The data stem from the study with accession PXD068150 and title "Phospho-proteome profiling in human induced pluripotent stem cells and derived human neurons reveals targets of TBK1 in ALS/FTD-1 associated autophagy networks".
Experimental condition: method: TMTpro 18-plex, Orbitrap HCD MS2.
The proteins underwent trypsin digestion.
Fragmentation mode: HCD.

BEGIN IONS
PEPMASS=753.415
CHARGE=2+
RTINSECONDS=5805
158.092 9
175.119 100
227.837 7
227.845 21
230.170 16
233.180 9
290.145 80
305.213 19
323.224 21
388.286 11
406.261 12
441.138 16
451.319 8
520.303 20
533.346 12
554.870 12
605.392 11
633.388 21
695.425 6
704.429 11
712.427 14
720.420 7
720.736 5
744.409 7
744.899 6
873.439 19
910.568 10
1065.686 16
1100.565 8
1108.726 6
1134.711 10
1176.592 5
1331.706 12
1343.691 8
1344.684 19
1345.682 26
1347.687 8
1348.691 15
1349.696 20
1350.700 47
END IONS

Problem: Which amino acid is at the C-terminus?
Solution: R, arginine.

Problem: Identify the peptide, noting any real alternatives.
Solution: (tmtpro)-TNIK(tmtpro)C(triox)DR (confidence 90%)

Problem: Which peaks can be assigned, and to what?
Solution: 158.092: y1-NH3; 175.119: y1; 290.145: y2; 305.213: cleaved tag; 406.261: b1; 441.138: y3; 520.303: b2; 533.346: b4(2+); 605.392: a3; 633.388: b3; 744.409: prec-H2O(2+); 744.899: prec-NH3(2+); 873.439: y4; 1065.686: b4; 1100.565: y6; 1331.706: b6

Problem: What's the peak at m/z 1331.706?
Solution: Peak at m/z 1331.706, assigned b6: the first 6 residues (TNIKCD), charge 1+.

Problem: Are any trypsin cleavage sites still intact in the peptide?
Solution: 1 skipped, after K4.

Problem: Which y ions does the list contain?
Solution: y1, y2, y3, y4 and y6.

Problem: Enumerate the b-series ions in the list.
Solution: b1, b2, b3, b4 and b6.